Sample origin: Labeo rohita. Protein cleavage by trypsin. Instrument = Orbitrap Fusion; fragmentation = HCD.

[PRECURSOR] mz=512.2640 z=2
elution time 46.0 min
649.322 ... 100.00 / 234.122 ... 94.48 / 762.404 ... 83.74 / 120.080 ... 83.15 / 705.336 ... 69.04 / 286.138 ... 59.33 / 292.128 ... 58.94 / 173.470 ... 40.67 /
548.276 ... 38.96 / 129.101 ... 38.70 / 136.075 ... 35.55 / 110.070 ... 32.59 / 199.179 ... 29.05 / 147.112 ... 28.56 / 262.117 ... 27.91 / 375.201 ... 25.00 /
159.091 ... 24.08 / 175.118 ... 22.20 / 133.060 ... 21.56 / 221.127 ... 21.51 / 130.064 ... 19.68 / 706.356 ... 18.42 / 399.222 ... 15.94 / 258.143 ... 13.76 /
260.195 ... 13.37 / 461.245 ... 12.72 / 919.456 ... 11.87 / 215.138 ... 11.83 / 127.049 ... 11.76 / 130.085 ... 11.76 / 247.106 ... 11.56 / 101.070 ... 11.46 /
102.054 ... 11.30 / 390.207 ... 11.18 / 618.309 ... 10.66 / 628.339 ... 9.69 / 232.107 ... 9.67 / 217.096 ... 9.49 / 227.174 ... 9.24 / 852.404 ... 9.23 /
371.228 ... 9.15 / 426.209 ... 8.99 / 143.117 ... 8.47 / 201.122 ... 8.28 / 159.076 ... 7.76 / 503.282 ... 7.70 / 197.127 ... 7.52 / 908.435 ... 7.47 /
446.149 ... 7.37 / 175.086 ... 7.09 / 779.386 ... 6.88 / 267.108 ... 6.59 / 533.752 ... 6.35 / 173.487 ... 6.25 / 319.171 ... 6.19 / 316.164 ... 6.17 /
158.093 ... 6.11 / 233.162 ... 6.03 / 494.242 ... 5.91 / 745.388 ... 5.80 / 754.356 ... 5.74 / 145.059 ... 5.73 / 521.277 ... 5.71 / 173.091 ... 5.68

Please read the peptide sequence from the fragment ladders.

A neutral mass of 1022.513 Da follows from the precursor at m/z 512.2640 with charge 2+.

Reading from the C-terminal end, the y series starts at water plus a proton (19.018):
y1 175.118: +156.100 = R
y3 319.171: +144.053 = a gap that may be G + S (this step gives no order)
y4 390.207: +71.036 = A
y5 461.245: +71.038 = A
y6 548.276: +87.031 = S
y7 649.322: +101.046 = T
y8 762.404: +113.082 = L/I
MH+ - last y ion: 261.12 = a gap that may be F + N (this step gives no order)

The b series is read from the N-terminus and starts from a proton (1.007):
b2 262.117: +261.110 = a gap that may be F + N (this step gives no order)
b3 375.201: +113.084 = L/I

These singly charged ions give only part of the sequence: {261.110}LTSAA{144.053}R. Mass does not tell L from I, so L stands for either.

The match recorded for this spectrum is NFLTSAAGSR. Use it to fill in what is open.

The gap of 261.110 is NF, calculated 261.111.
The gap of 144.053 is GS, calculated 144.053.
Whole peptide: calculated 1022.515 Da, measured 1022.513.

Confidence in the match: 99%
Annotated peaks:
- 649.32: y7
- 234.12: a2
- 762.40: y8
- 120.08: Imm-F
- 548.28: y6
- 262.12: b2
- 375.20: b3
- 175.12: y1
- 461.25: y5
- 390.21: y4
- 319.17: y3
- 158.09: y1-NH3